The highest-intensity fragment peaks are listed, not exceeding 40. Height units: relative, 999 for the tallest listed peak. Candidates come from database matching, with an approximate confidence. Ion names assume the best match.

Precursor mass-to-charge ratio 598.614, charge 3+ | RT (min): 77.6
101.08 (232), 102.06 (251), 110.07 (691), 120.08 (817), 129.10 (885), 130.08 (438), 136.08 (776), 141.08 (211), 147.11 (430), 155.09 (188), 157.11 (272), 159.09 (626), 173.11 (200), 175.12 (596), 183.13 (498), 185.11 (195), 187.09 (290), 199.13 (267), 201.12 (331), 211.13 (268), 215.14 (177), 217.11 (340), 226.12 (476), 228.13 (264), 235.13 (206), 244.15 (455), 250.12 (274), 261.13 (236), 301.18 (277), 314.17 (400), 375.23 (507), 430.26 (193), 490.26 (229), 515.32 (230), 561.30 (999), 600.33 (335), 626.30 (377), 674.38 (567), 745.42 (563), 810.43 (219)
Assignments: {"175.12": "y1 +R", "375.23": "y3 +SL", "490.26": "y4 +D", "561.30": "y5 +A", "674.38": "y6 +I", "745.42": "y7 +A"}
Possible sequences: {"INSAADDASGM(ox)AIADSLR": "strong"}
Modifications: oxidation on M11 | Monoisotopic mass: 1792.8261 Da | Backbone bonds with an ion: 6 of 17 | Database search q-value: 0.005 | Order taken from the database: I1-M11, S16-L17

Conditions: The sample material stems from Campylobacter jejuni subsp. jejuni 81116. Conditions of this sample: strain: 81116; genome: CP000814; material: cells; extract: periplasmic proteins (osmotic shock, TCA precipitation); medium: BHI with 5% fetal bovine serum; time: 16-18 h; setting: microaerobic, 37 °C. The proteins underwent trypsin digestion. Spectrometer: Q Exactive.